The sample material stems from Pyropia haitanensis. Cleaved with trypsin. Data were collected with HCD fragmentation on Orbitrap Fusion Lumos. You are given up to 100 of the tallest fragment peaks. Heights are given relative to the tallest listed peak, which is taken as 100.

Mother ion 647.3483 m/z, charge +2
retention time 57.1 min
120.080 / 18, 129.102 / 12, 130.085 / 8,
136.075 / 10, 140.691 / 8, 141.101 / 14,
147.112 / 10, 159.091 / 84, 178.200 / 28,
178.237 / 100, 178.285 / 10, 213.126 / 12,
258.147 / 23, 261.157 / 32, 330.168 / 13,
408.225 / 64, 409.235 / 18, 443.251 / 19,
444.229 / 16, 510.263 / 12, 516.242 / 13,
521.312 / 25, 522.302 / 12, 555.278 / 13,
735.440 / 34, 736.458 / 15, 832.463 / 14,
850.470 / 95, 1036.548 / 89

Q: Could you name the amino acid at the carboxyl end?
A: Lysine, written K.

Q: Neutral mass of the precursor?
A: 1292.682 Da, from (m/z − 1.00728) × 2.

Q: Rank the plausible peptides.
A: SGLWDTLIFNK (firm)

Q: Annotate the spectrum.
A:
m/z 120.080: F immonium
m/z 129.102: y1-H2O
m/z 130.085: y1-NH3
m/z 147.112: y1
m/z 159.091: W immonium
m/z 258.147: b3
m/z 261.157: y2
m/z 330.168: int. DTL
m/z 408.225: y3
m/z 443.251: int. DTLI
m/z 444.229: b4
m/z 510.263: y8-NH3²⁺
m/z 521.312: y4
m/z 735.440: y6
m/z 832.463: y7-H2O
m/z 850.470: y7
m/z 1036.548: y8

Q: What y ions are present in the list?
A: y1, y2, y3, y4, y6, y7 and y8.

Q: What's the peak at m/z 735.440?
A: It is y6 at m/z 735.440: the last 6 residues (TLIFNK), charge 1+.

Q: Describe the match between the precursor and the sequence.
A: The error is +4.3 ppm relative to the theoretical m/z of 647.3455.

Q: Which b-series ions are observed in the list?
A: b3 and b4.